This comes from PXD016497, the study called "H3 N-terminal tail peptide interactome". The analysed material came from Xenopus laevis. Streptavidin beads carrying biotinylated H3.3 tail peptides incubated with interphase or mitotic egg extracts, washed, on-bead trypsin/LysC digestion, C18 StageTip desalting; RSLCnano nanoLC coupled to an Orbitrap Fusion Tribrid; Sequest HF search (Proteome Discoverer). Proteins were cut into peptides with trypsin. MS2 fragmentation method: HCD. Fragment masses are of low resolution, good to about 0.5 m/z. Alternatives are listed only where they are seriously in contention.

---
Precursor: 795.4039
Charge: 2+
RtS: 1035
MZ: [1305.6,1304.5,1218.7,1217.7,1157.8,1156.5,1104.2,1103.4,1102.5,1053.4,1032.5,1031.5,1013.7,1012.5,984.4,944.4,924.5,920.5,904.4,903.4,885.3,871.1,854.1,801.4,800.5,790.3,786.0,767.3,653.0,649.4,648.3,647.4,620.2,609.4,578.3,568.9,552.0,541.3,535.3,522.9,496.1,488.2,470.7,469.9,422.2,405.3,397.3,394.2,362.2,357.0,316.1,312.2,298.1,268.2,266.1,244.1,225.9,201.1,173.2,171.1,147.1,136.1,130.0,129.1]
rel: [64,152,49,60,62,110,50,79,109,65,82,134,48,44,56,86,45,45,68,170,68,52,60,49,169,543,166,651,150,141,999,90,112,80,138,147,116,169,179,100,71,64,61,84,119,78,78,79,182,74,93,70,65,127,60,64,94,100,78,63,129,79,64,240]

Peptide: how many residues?
Residue count: 15.

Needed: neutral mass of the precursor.
Multiplying (m/z − 1.00728) by 2 gives a neutral mass of 1588.793 Da.

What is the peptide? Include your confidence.
  ATISDAKLPDTDNTK | 0.99

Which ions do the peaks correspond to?
790.3 is y7, 129.1 is y1-H2O, 362.2 is y3, 903.4 is y8, 800.5 is b8, 541.3 is b6-H2O, 1304.5 is y12, 653.0 is y12²⁺, 578.3 is y5, 1031.5 is y9, 147.1 is y1, 268.2 is b3-H2O, 552.0 is y10²⁺, 1102.5 is y10, 1032.5 is y9+i, 609.4 is y11²⁺, 1103.4 is y10+i, 173.2 is b2, 904.4 is y8+i, 1305.6 is y12+i, 488.2 is b5, 1217.7 is y11, 984.4 is a10, 1218.7 is y11+i, 801.4 is b8+i, 1012.5 is b10

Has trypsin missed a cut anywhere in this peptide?
missed=1; after K7.

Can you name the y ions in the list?
y1, y3, y5, y7, y8, y9, y10, y11 and y12.